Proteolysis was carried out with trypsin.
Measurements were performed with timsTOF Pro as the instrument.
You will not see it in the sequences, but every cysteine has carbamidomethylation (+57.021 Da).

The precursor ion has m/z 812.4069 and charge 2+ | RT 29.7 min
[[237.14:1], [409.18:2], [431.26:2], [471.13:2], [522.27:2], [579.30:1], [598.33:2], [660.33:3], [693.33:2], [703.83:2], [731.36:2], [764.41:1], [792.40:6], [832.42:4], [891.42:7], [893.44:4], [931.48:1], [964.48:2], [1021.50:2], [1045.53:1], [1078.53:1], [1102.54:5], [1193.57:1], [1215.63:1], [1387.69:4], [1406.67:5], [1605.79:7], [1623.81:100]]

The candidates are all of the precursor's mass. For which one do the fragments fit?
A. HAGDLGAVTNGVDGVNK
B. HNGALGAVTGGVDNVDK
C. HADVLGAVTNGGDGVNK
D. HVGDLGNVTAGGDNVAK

The answer is D, HVGDLGNVTAGGDNVAK. Matching b and y ions: 0 for A, 0 for B, 0 for C and 22 for D.

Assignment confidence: almost certain
Fragment annotation:
y4	431.26
y7	660.33
y8	731.36
y9	832.42
y10	931.48
y11	1045.53
y12	1102.54
y13	1215.63
y15	1387.69
b2	237.14
b4	409.18
b5	522.27
b6	579.30
b7	693.33
b8	792.40
b9	893.44
b10	964.48
b11	1021.50
b12	1078.53
b13	1193.57
b15	1406.67
b15^2+	703.83
a8	764.41
prec	1623.81